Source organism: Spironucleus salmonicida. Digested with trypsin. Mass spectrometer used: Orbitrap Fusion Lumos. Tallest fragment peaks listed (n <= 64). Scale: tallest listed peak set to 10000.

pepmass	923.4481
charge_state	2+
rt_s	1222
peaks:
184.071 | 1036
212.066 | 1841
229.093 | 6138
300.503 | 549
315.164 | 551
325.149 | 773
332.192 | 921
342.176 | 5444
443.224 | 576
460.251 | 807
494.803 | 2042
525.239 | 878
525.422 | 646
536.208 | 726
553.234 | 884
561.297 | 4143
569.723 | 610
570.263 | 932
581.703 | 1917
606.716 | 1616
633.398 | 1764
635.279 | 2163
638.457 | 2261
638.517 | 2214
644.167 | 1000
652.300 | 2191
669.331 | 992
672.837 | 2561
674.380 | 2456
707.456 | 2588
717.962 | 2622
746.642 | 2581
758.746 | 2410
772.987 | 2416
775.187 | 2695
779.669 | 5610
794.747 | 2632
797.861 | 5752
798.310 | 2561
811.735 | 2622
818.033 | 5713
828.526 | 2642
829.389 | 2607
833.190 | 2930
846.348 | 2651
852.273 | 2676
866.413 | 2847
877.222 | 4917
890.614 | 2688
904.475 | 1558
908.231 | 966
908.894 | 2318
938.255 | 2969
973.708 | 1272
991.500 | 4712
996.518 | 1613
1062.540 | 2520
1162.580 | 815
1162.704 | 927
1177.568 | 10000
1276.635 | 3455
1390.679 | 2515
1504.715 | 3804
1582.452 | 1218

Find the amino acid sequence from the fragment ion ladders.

A precursor at m/z 923.4481 with charge 2+ means a neutral mass of 1844.882 Da.

y series, read from the C-terminus, starting from water plus a proton (19.018):
y 332.192: +313.174 = unidentified residues
y 460.251: +128.059 = Q
y 561.297: +101.046 = T
y 674.380: +113.083 = L/I
y 904.475: +230.095 = a mass that would fit E + T, or M + V
y 991.500: +87.025 = S
y 1062.540: +71.040 = A
y 1177.568: +115.028 = D
y 1276.635: +99.067 = V
y 1390.679: +114.044 = N
y 1504.715: +114.036 = N
Delta mass, final y ion to intact peptide (MH+): 341.17 = unidentified residues

Take a proton (1.007) as the start and read the b series from the N-terminus:
b2 229.093: +228.086 = a mass that would fit M + P, or N + N
b3 342.176: +113.083 = L/I
b5 570.263: +228.087 = a mass that would fit M + P, or N + N
b6 669.331: +99.068 = V

These steps get as far as <gap 228.086>LNNVDAS<gap 230.095>LTQ<gap 313.174>, leaving the gaps open. L = Leu or Ile.

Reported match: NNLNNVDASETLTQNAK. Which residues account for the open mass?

NN accounts for the 228.086 gap (calc. 228.086).
ET accounts for the 230.095 gap (calc. 230.090).
NAK accounts for the 313.174 gap (calc. 313.175).
The whole peptide comes to 1844.886 Da, against 1844.882 measured.

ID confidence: 99%
Assigned peaks: [(212.066, "b2-NH3"), (229.093, "b2"), (315.164, "y3-NH3"), (325.149, "b3-NH3"), (332.192, "y3"), (342.176, "b3"), (443.224, "y4-NH3"), (460.251, "y4"), (553.234, "b5-NH3"), (561.297, "y5"), (570.263, "b5"), (652.300, "b6-NH3"), (669.331, "b6"), (674.380, "y6"), (904.475, "y8"), (991.500, "y9"), (1062.540, "y10"), (1177.568, "y11"), (1276.635, "y12"), (1390.679, "y13"), (1504.715, "y14")]